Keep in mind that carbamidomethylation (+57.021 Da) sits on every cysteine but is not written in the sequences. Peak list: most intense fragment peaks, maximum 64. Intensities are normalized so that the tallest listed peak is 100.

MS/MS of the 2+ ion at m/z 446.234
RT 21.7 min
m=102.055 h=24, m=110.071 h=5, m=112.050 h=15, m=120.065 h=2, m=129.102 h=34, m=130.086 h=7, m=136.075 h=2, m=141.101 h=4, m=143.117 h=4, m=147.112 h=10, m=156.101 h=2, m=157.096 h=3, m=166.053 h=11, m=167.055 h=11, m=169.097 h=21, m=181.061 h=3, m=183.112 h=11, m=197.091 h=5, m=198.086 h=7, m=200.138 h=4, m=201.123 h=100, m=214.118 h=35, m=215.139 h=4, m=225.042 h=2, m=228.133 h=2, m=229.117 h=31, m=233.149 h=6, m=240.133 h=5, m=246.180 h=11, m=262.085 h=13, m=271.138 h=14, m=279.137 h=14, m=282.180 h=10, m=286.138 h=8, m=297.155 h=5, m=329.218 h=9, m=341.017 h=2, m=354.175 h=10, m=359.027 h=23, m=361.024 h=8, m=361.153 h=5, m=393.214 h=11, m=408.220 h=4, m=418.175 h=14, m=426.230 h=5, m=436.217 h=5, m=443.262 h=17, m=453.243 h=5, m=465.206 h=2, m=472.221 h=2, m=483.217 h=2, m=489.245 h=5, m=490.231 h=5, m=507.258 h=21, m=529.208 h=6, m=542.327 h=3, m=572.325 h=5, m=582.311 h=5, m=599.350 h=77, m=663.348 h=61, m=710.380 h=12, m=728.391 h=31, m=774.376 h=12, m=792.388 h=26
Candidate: VEGVNM[+15.9949]VK
ID confidence: confident, 99%
Intensity explained: 64%; Bond coverage: 7 of 7; Protein match: Large ribosomal subunit protein uL24 (rplX, P0CI78); Protein's organism: Bacillus subtilis; Observed mass: 890.453 Da; Termini: one end was not made by the enzyme; Residues whose order the peaks leave open: none
Peak annotations:
m=102.055 h=24 "imm(E)", m=110.071 h=5 "?", m=112.050 h=15 "?", m=120.065 h=2 "?", m=129.102 h=34 "y1-H2O+", m=130.086 h=7 "y1-NH3+", m=136.075 h=2 "?", m=141.101 h=4 "?", m=143.117 h=4 "?", m=147.112 h=10 "y1+", m=156.101 h=2 "?", m=157.096 h=3 "?", m=166.053 h=11 "?", m=167.055 h=11 "?", m=169.097 h=21 "?", m=181.061 h=3 "?", m=183.112 h=11 "?", m=197.091 h=5 "?", m=198.086 h=7 "?", m=200.138 h=4 "?", m=201.123 h=100 "a2+", m=214.118 h=35 "?", m=215.139 h=4 "?", m=225.042 h=2 "?", m=228.133 h=2 "?", m=229.117 h=31 "b2+", m=233.149 h=6 "?", m=240.133 h=5 "?", m=246.180 h=11 "y2+", m=262.085 h=13 "?", m=271.138 h=14 "internal GVN", m=279.137 h=14 "?", m=282.180 h=10 "?", m=286.138 h=8 "b3+", m=297.155 h=5 "?", m=329.218 h=9 "y3-CH4SO+", m=341.017 h=2 "?", m=354.175 h=10 "?", m=359.027 h=23 "?", m=361.024 h=8 "?", m=361.153 h=5 "internal VNM[+15.9949]", m=393.214 h=11 "y3+", m=408.220 h=4 "?", m=418.175 h=14 "internal GVNM[+15.9949]", m=426.230 h=5 "?", m=436.217 h=5 "?", m=443.262 h=17 "y4-CH4SO+", m=453.243 h=5 "?", m=465.206 h=2 "?", m=472.221 h=2 "?", m=483.217 h=2 "?", m=489.245 h=5 "y4-H2O+", m=490.231 h=5 "y4-NH3+", m=507.258 h=21 "y4+", m=529.208 h=6 "?", m=542.327 h=3 "y5-CH4SO+", m=572.325 h=5 "?", m=582.311 h=5 "?", m=599.350 h=77 "y6-CH4SO+", m=663.348 h=61 "y6+", m=710.380 h=12 "?", m=728.391 h=31 "y7-CH4SO+", m=774.376 h=12 "y7-H2O+", m=792.388 h=26 "y7+"

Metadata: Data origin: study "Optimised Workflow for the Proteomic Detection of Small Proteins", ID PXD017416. Sample from Bacillus subtilis subsp. subtilis str. 168. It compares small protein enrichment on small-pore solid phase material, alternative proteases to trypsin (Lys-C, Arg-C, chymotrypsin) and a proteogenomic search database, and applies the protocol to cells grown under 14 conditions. Sample details: strain: 168 trp+; material: cells (intracellular proteins); extract: Lys-C digest; method: Q Exactive, HCD. Cleaved with trypsin. Acquired with HCD fragmentation.